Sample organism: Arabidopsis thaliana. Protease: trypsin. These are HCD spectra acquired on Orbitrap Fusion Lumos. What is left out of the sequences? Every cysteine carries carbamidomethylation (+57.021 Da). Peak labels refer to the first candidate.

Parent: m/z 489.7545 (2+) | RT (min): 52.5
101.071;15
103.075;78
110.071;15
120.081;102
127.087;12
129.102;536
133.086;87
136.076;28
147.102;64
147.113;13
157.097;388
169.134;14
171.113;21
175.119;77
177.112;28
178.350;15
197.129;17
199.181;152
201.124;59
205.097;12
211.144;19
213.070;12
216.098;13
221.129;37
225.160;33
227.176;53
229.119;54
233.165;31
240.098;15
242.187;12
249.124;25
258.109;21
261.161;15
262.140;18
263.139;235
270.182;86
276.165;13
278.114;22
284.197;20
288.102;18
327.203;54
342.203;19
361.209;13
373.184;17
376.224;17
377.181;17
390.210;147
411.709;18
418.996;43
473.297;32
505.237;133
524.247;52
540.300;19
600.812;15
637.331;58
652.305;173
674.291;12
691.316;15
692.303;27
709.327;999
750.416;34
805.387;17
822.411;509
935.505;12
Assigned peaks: 175.12 (y1 +R) | 276.17 (y2 +T) | 390.21 (y3 +N) | 505.24 (y4 +D) | 652.31 (y5 +F) | 709.33 (y6 +G) | 822.41 (y7 +I) | 411.71 (y7(2+)) | 157.10 (b1 +[Carbamyl]-I) | 270.18 (b2 +I) | 327.20 (b3 +G) | 373.18 (y3-NH3) | 691.32 (y6-H2O) | 692.30 (y6-NH3) | 805.39 (y7-NH3) | 129.10 (a1) | 242.19 (a2) | 171.11 (internal IG) | 205.10 (internal GF) | 216.10 (internal NT) | 120.08 (immonium F)
Potential peptides:
* [Carbamyl]-IIGFDNTR | fairly confident
Monoisotopic mass: 977.4930 Da
Precursor error: +1.4 ppm
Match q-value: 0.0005
Neutral mass: 977.494 Da